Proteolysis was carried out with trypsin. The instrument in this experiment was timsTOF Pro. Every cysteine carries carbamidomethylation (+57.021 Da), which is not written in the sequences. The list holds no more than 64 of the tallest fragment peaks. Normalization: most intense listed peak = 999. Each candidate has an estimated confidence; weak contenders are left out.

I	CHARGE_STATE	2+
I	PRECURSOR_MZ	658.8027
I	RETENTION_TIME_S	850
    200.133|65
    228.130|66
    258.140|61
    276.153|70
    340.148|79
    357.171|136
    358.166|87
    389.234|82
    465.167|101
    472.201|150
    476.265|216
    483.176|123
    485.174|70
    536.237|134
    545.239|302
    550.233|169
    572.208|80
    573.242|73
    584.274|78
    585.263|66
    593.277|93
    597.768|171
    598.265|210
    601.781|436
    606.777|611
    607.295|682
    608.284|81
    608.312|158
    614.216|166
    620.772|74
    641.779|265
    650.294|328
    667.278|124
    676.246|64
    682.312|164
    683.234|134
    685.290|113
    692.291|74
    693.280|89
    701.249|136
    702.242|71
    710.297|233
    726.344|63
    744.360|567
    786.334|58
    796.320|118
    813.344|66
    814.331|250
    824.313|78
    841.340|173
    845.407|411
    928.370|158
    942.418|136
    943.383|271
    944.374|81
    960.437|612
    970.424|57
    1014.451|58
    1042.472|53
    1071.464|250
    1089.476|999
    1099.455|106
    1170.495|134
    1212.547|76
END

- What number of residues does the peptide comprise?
  11 residues in total.

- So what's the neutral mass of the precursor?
  1315.591 Da, i.e. (m/z − 1.00728) × 2.

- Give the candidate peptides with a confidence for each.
  NLEDTHMSLEK
Chance of being right: 0.99

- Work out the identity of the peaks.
  a2 at 200.133; b2 at 228.130; y2-H2O at 258.140; y2 at 276.153; b3-NH3 at 340.148; b3 at 357.171; y3 at 389.234; b4 at 472.201; y4 at 476.265; int EDTH at 483.176; int DTHM at 485.174; y9-H2O^2+ at 536.237; y9^2+ at 545.239; b5 at 573.242; y10^2+ at 601.781; precursor-NH3^2+ at 650.294; b6-H2O at 692.291; b6-NH3 at 693.280; b6 at 710.297; y6-H2O at 726.344; y6 at 744.360; a7 at 813.344; b7-NH3 at 824.313; b7 at 841.340; y7 at 845.407; b8 at 928.370; y8-H2O at 942.418; y8 at 960.437; y9-H2O at 1071.464; y9 at 1089.476; b10 at 1170.495

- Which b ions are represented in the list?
  b2, b3, b4, b5, b6, b7, b8 and b10.

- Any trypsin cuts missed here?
  No, none.